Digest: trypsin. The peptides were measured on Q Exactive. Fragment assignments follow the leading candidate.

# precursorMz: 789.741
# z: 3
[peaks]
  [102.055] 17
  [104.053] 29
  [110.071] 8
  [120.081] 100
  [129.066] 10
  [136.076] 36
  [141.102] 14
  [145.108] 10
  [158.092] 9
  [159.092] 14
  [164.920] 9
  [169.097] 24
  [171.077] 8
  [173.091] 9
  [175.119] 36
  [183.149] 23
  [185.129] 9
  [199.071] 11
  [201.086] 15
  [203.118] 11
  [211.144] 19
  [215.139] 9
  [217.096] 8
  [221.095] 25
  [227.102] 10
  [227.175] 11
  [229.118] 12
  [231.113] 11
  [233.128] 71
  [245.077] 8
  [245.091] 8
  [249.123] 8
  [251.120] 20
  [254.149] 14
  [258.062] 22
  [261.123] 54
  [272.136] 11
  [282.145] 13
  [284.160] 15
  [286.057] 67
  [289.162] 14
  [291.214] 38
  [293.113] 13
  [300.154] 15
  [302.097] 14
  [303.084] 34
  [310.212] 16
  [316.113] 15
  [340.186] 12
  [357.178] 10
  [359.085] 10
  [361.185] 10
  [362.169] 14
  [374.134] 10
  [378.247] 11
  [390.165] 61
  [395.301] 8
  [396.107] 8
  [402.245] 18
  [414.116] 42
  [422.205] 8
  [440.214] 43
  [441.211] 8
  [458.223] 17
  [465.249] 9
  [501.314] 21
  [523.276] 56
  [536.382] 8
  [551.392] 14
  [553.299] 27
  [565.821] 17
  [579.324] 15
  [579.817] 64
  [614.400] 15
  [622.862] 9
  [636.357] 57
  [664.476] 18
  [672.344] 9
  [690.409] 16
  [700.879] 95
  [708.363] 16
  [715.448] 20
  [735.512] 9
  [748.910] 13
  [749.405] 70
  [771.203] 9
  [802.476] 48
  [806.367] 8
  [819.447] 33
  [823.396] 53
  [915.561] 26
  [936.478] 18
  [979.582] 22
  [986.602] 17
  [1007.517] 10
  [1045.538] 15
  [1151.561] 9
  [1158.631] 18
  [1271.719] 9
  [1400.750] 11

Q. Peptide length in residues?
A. Its length is 18 residues.

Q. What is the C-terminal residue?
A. It is alanine (A).

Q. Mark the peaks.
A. 221.10 y2 | 361.19 b2 | 690.41 b4 | 819.45 b5 | 1045.54 b7 | 523.28 b7(2+) | 1158.63 b8 | 579.82 b8(2+) | 1271.72 b9 | 636.36 b9(2+) | 1400.75 b10 | 700.88 b10(2+) | 749.41 b11(2+) | 340.19 int PEL | 390.17 int PYE | 102.06 E immonium | 104.05 M immonium | 120.08 F immonium | 136.08 Y immonium | 145.11 whole tag

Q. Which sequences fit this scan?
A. [iTRAQ4plex]-TN[Deamidated]GK[iTRAQ4plex]EPELLEPIPYEFMA
Est. probability: 98%

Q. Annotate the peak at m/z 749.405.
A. The ion b11(2+) accounts for m/z 749.405: the first 11 residues (TNGKEPELLEP), charge 2+.